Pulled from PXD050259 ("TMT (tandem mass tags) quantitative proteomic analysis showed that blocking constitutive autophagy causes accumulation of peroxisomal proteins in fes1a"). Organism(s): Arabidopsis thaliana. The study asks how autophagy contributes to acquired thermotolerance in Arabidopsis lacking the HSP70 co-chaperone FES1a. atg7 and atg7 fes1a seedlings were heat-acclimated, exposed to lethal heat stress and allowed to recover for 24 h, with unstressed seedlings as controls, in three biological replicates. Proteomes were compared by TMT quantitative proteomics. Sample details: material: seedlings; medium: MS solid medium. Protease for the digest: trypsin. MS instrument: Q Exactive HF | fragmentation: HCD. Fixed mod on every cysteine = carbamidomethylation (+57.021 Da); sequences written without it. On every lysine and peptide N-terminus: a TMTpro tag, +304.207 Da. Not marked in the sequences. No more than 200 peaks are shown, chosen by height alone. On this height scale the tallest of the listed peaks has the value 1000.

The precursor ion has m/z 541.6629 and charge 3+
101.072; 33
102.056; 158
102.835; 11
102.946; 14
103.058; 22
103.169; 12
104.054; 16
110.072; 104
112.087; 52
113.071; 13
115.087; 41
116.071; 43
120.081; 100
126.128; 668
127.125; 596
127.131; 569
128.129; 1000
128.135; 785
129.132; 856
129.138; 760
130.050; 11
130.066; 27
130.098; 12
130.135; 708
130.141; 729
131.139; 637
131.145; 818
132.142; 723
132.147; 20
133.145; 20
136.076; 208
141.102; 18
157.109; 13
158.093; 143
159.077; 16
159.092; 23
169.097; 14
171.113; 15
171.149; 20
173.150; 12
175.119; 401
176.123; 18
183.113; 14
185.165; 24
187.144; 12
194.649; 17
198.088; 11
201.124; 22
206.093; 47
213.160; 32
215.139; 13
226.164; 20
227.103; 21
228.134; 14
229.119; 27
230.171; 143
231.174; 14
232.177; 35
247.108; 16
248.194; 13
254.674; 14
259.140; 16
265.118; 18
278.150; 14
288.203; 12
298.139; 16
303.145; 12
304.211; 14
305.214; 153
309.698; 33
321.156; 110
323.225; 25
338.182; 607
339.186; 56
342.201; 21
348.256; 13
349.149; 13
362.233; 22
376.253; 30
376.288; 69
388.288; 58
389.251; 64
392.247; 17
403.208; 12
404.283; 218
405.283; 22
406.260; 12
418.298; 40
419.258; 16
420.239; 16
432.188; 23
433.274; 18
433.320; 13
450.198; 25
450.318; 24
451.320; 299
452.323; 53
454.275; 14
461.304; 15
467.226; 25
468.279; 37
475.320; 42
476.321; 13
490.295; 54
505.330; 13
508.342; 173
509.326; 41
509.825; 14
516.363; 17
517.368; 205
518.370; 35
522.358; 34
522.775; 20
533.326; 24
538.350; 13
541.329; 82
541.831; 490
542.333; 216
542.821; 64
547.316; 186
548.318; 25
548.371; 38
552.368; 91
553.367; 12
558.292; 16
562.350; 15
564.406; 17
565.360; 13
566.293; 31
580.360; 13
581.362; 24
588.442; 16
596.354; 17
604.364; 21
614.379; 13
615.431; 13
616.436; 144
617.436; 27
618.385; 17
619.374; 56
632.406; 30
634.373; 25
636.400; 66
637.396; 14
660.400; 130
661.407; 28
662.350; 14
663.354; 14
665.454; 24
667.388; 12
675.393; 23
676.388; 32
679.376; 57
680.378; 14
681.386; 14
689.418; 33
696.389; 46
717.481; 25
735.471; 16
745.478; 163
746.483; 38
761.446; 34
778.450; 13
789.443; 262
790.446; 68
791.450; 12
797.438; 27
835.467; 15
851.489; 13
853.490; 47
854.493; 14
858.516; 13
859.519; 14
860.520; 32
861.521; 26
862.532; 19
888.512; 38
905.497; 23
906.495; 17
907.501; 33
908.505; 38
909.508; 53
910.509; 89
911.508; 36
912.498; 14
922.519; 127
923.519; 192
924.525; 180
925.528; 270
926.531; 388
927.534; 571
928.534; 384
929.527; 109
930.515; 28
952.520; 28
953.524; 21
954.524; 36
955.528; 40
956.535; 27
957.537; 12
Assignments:
  128.129 tag reporter
  129.132 tag reporter
  131.145 tag reporter
  128.135 tag reporter
  129.138 tag reporter
  130.141 tag reporter
  132.142 tag reporter
  130.135 tag reporter
  126.128 tag reporter
  131.139 tag reporter
  127.125 tag reporter
  127.131 tag reporter
  451.320 y1
  789.443 b6
  547.316 b4
  508.342 y2
  102.056 immonium E
  305.214 whole tag
  660.400 b5
  790.446 b6 isotope
  636.400 y3
  619.374 y3-NH3
  490.295 b3
  452.323 y1 isotope
  888.512 b7
  761.446 a6
  101.072 immonium Q
  860.520 a7
  632.406 a5
  661.407 b5 isotope
  861.521 a7 isotope
  548.318 b4 isotope
  103.058 immonium E isotope
  362.233 b1
  132.147 tag reporter
  133.145 tag reporter
  226.164 y1++
  419.258 b2
  735.471 y4
  254.674 y2++
  791.450 b6 2nd isotope
Sequence: GGAGLEVVQGK [secure]
PTMs: only the fixed ones
Calculated mass: 1621.9649 Da
Matched intensity: 55%
Bond coverage: 10 of 10
Neutral mass: 1621.967 Da
Order not shown by the fragments: none